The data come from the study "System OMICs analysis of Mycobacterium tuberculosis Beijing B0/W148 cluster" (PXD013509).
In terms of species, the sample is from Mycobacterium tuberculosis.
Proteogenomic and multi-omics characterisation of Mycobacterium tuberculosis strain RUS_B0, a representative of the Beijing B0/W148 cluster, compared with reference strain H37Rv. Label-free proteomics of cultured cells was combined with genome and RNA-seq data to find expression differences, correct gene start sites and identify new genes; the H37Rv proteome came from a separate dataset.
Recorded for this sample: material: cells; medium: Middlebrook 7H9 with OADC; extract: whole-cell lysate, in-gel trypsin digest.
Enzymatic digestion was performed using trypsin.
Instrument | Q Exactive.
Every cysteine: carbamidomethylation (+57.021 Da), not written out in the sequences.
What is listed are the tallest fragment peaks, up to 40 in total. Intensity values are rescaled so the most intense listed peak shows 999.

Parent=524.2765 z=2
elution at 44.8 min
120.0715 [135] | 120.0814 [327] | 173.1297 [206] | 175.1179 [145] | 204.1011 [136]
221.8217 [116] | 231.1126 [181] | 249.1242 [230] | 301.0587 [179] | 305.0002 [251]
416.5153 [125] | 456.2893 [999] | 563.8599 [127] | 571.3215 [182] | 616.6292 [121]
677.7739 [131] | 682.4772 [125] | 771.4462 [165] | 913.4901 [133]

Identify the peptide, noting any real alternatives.
EFSIDPALR
Reliability: 99%

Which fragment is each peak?
y1 = 175.1179, y4 = 456.2893, y5 = 571.3215, y7 = 771.4462, a2 = 249.1242, imm F = 120.0814

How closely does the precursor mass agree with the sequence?
The m/z should be 524.2771 in theory, so the error is -1.2 ppm.

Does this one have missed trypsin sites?
None were missed.

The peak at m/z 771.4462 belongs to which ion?
It is y7 at m/z 771.4462: the last 7 residues (SIDPALR), charge 1+.